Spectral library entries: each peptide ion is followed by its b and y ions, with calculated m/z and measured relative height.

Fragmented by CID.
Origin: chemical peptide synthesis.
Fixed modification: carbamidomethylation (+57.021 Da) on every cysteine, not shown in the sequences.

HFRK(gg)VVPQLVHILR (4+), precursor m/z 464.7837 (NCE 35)
175.119 6 y(1)+
201.147 3 y(3)++
213.143 2 y(5)+++
221.121 3 b(3)++
228.463 1 b(4)+++
250.838 3 y(6)+++
261.486 6 b(5)+++
269.677 42 y(4)++
285.135 5 b(2)+
288.203 14 y(2)+
293.524 1 y(7)+++
294.508 2 b(6)+++
319.211 8 y(5)++
325.875 3 y(8)+++
326.859 6 b(7)+++
342.190 3 b(4)++
358.898 4 y(9)+++
369.545 15 b(8)+++
375.753 4 y(6)++
391.725 9 b(5)++
391.920 9 y(10)+++
401.287 44 y(3)+
407.240 17 b(9)+++
439.782 8 y(7)++
440.263 10 b(10)+++
441.236 36 b(3)+
472.633 1 y(11)+++
485.949 16 b(11)+++
488.309 30 y(8)++
489.785 6 b(7)++
523.644 4 b(12)+++
524.667 16 y(12)+++
538.346 100 y(4)+
553.815 44 b(8)++
561.339 5 b(13)+++
573.690 46 y(13)+++
587.377 6 y(10)++
610.357 98 b(9)++
637.414 19 y(5)+
659.891 42 b(10)++
683.374 1 b(4)+
728.420 5 b(11)++
750.498 7 y(6)+
782.442 3 b(5)+
878.557 1 y(7)+
881.510 8 b(6)+
975.610 1 y(8)+

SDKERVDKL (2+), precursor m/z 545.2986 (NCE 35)
203.066 1 b(2)+
260.197 19 y(2)+
331.161 2 b(3)+
375.224 3 y(3)+
415.704 10 b(7)++
444.269 70 y(7)++
460.204 6 b(4)+
474.292 3 y(4)+
479.751 100 b(8)++
501.783 5 y(8)++
616.305 3 b(5)+
630.393 9 y(5)+
715.373 4 b(6)+
759.436 10 y(6)+
830.400 35 b(7)+
887.531 2 y(7)+
958.495 1 b(8)+

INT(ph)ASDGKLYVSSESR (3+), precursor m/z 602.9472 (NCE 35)
175.119 2 y(1)+
228.134 7 b(2)+
262.151 10 y(2)+
283.132 3 y(5)++
332.667 3 y(6)++
391.194 8 y(3)+
409.148 6 b(3)+
414.198 5 y(7)++
434.184 3 b(8)++
470.740 3 y(8)++
478.226 23 y(4)+
480.185 7 b(4)+
490.726 9 b(9)++
534.788 7 y(9)++
563.299 33 y(10)++
565.258 98 y(5)+
567.217 13 b(5)+
572.258 8 b(10)++
620.812 13 y(11)++
621.792 9 b(11)++
664.326 100 y(6)+
665.308 17 b(12)++
682.244 12 b(6)+
699.847 25 y(13)++
739.266 3 b(7)+
773.345 7 b(14)++
790.354 14 y(14)++
816.861 3 b(15)++
827.389 17 y(7)+
847.375 27 y(15)++
867.361 5 b(8)+
940.473 6 y(8)+
980.445 6 b(9)+
1143.508 4 b(10)+
1242.577 1 b(11)+

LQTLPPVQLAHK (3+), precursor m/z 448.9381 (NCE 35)
147.113 2 y(1)+
242.150 30 b(2)+
343.198 4 b(3)+
355.209 2 y(3)+
396.740 3 y(7)++
445.266 2 y(8)++
456.282 1 b(4)+
468.293 3 y(4)+
501.808 15 y(9)++
552.332 100 y(10)++
553.334 39 b(5)+
596.352 5 y(5)+
599.851 3 b(11)++
616.362 10 y(11)++
792.473 2 y(7)+
889.525 6 y(8)+

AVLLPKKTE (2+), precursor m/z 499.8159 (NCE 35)
148.060 1 y(1)+
171.113 13 b(2)+
249.108 4 y(2)+
284.197 42 b(3)+
301.679 10 y(5)++
358.221 6 y(6)++
377.203 6 y(3)+
397.281 9 b(4)+
414.763 49 y(7)++
426.289 7 b(8)++
464.297 5 y(8)++
505.298 1 y(4)+
602.351 100 y(5)+
715.435 25 y(6)+
750.524 12 b(7)+
828.519 21 y(7)+
851.571 4 b(8)+

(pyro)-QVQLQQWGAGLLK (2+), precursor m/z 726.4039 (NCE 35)
211.108 2 b(2)+
260.197 12 y(2)+
339.166 78 b(3)+
373.281 9 y(3)+
430.302 31 y(4)+
452.250 48 b(4)+
500.782 3 y(9)++
501.340 16 y(5)+
557.324 14 y(10)++
558.361 93 y(6)+
580.309 36 b(5)+
621.354 45 y(11)++
670.888 2 y(12)++
708.367 54 b(6)+
744.440 79 y(7)+
872.499 100 y(8)+
894.447 77 b(7)+
951.468 16 b(8)+
1000.557 58 y(9)+
1022.505 22 b(9)+
1079.527 12 b(10)+
1113.641 14 y(10)+
1192.611 27 b(11)+
1305.695 25 b(12)+

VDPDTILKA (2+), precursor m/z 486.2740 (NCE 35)
215.103 23 b(2)+
218.150 3 y(2)+
379.226 100 y(7)++
427.182 2 b(4)+
436.740 2 y(8)++
441.750 11 b(8)++
545.366 1 y(5)+
641.314 3 b(6)+
754.398 9 b(7)+
757.445 56 y(7)+
872.472 2 y(8)+

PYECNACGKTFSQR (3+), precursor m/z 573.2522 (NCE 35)
175.119 1 y(1)+
261.123 7 b(2)+
390.166 8 b(3)+
412.225 3 y(7)++
492.240 6 y(8)++
527.759 5 y(9)++
537.278 16 y(4)+
550.197 5 b(4)+
584.780 5 y(10)++
591.239 2 b(10)++
638.326 16 y(5)+
664.795 34 y(11)++
729.317 100 y(12)++
735.277 2 b(6)+
766.421 1 y(6)+
772.319 2 b(13)++
810.848 63 y(13)++
823.442 4 y(7)+
895.307 1 b(7)+
952.329 1 b(8)+
983.473 2 y(8)+
1080.424 1 b(9)+

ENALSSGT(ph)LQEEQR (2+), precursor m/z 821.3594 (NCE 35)
244.093 2 b(2)+
303.178 20 y(2)+
315.130 11 b(3)+
428.214 15 b(4)+
432.220 26 y(3)+
492.213 3 y(7)++
515.246 10 b(5)+
520.724 2 y(8)++
561.263 84 y(4)+
564.240 1 y(9)++
602.278 5 b(6)+
607.756 7 y(10)++
659.299 6 b(7)+
664.298 29 y(11)++
689.321 100 y(5)+
699.817 16 y(12)++
756.838 6 y(13)++
802.405 24 y(6)+
840.313 1 b(8)+
953.398 7 b(9)+
983.419 26 y(7)+
1040.441 31 y(8)+
1081.456 16 b(10)+
1127.473 53 y(9)+
1210.499 8 b(11)+
1214.505 98 y(10)+
1327.589 14 y(11)+
1339.541 6 b(12)+
1398.626 4 y(12)+
1467.600 7 b(13)+

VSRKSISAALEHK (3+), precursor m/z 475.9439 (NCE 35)
147.113 8 y(1)+
187.108 5 b(2)+
236.156 2 b(4)++
263.653 2 y(4)++
279.672 5 b(5)++
284.172 33 y(2)+
299.171 5 y(5)++
334.690 8 y(6)++
336.214 36 b(6)++
343.209 9 b(3)+
378.206 20 y(7)++
379.730 28 b(7)++
413.214 14 y(3)+
415.248 39 b(8)++
434.748 12 y(8)++
450.767 61 b(9)++
471.304 9 b(4)+
507.309 17 b(10)++
526.298 33 y(4)+
542.311 6 y(10)++
558.336 19 b(5)+
571.830 48 b(11)++
597.336 42 y(5)+
620.362 16 y(11)++
640.359 100 b(12)++
663.878 19 y(12)++
668.373 27 y(6)+
671.420 27 b(6)+
755.405 33 y(7)+
758.452 5 b(7)+
829.489 3 b(8)+
900.526 3 b(9)+
1013.610 3 b(10)+
1142.653 5 b(11)+

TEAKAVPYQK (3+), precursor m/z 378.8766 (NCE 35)
147.113 1 y(1)+
231.098 25 b(2)+
268.147 100 y(4)++
275.171 1 y(2)+
300.671 50 b(6)++
302.135 3 b(3)+
317.682 2 y(5)++
349.198 3 b(7)++
353.200 2 y(6)++
417.248 2 y(7)++
430.230 2 b(4)+
438.235 9 y(3)+
452.766 70 y(8)++
501.267 4 b(5)+
517.287 10 y(9)++
535.287 87 y(4)+
600.335 28 b(6)+
634.356 1 y(5)+
705.393 3 y(6)+

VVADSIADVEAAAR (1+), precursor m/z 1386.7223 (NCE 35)
388.230 1 y(4)+
517.273 1 y(5)+
616.341 44 y(6)+
731.368 4 y(7)+
771.388 2 b(8)+
802.405 1 y(8)+
915.489 2 y(9)+
1002.521 100 y(10)+
1117.548 4 y(11)+
1141.573 1 b(12)+
1188.585 2 y(12)+